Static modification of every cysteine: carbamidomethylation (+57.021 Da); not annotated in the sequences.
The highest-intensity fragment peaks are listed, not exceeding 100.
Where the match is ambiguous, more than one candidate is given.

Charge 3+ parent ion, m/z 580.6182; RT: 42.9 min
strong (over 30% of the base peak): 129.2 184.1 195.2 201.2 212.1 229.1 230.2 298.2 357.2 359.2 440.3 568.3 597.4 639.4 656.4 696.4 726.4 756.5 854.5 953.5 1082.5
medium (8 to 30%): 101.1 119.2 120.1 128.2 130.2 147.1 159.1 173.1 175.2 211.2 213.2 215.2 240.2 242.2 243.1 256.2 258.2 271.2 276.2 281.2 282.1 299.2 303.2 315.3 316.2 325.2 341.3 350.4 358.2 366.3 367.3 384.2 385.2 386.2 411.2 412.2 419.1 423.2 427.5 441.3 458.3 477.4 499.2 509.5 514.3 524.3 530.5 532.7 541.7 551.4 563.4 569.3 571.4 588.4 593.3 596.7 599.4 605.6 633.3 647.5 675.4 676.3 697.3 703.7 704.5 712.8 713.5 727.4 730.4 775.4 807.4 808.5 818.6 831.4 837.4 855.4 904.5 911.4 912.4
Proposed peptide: NNSLTQEVQSAQHQR (secure, 99%)
Mods: none
Theoretical neutral mass: 1738.8347 Da
Precursor mass error: -1.1 ppm
Precursor neutral mass: 1738.833 Da
Order taken from the database: T5-Q6
Fragment ions: 656.4: y11++, 726.4: y6, 854.5: y7, 229.1: b2, 212.1: b2-NH3, 440.3: y3, 953.5: y8, 568.3: y4, 201.2: a2, 756.5: y13++, 1082.5: y9, 639.4: y5, 175.2: y1, 477.4: y8++, 303.2: y2, 423.2: y3-NH3, 316.2: b3, 411.2: b4-H2O, 727.4: y6 isotope, 441.3: y3 isotope, 551.4: b10++ or y4-NH3, 855.4: y7 isotope

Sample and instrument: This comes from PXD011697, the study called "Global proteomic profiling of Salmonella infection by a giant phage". The sample: organism: Salmonella enterica serovar Typhimurium; material: cells; medium: M9CA medium with glucose. Peptides were generated by digestion with trypsin. The instrument in this experiment was Orbitrap Fusion Lumos. Fragment masses are of low resolution, good to about 0.5 m/z.